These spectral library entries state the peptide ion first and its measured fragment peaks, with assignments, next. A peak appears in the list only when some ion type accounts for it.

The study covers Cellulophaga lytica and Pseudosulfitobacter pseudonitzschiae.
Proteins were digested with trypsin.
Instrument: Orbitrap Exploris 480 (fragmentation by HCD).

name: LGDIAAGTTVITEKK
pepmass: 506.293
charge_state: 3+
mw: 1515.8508
mz: [129.10, 130.09, 143.12, 147.11, 171.11, 201.12, 229.12, 275.21, 286.14, 357.18, 488.79, 524.31, 559.83, 616.37, 618.38, 702.39, 717.45, 818.50, 919.55, 976.57, 1047.61, 1118.65]
intensity: [83, 27, 26, 46, 50, 51, 23, 27, 100, 34, 19, 35, 54, 23, 73, 32, 35, 43, 20, 87, 62, 38]
ann: ["y1-H2O", "y1-NH3", "a2", "y1", "b2", "internal TV", "internal DI", "y2", "b3", "internal GDIA", "y9++", "y10++", "y11++", "y12++", "y5", "y14++", "y6", "y7", "y8", "y9", "y10", "y11"]
P(correct): 99%

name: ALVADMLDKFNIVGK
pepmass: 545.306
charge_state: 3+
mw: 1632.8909
mz: [104.05, 120.08, 129.10, 143.12, 147.11, 157.13, 171.11, 185.13, 186.13, 204.13, 213.16, 247.08, 284.20, 286.14, 303.20, 318.11, 417.18, 517.31, 530.33, 582.83, 640.34, 675.86, 677.40, 725.39, 805.49, 920.52, 1033.61, 1164.66, 1279.68]
intensity: [8, 4, 12, 11, 9, 100, 9, 53, 5, 39, 6, 4, 7, 20, 18, 8, 5, 10, 4, 24, 34, 70, 12, 76, 13, 23, 17, 5, 7]
ann: ["immonium M", "immonium F", "y1-H2O", "internal VA-CO", "y1", "a2", "internal VA", "b2", "y2-H2O", "y2", "internal LV", "internal DM", "b3", "internal VAD", "y3", "internal ADM", "internal VADM", "y9++", "y5", "y10++", "y11++", "y12++", "y6", "y13++", "y7", "y8", "y9", "y10", "y11"]
P(correct): 99%

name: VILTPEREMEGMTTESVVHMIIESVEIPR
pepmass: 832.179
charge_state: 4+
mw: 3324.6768
mz: [110.07, 185.17, 213.16, 215.14, 272.17, 326.24, 385.26, 427.29, 514.30, 613.37, 662.36, 700.40, 804.93, 829.44, 869.46, 919.99, 942.53, 967.15, 970.52, 1000.83, 1038.52, 1055.61, 1064.54, 1076.22, 1186.65, 1192.59, 1323.71, 1422.77]
intensity: [8, 91, 55, 7, 10, 14, 9, 8, 14, 8, 24, 19, 8, 18, 7, 9, 22, 51, 13, 45, 100, 26, 11, 7, 21, 6, 14, 7]
ann: ["immonium H", "a2", "b2", "internal LT", "y2", "b3", "y3", "b4", "y4", "y5", "y11++", "y6", "y14++", "y7", "y15++", "y16++", "y8", "y25+++", "y17++", "y26+++", "y27+++", "y9", "y19++", "y28+++", "y10", "b21++", "y11", "y12"]
P(correct): 99%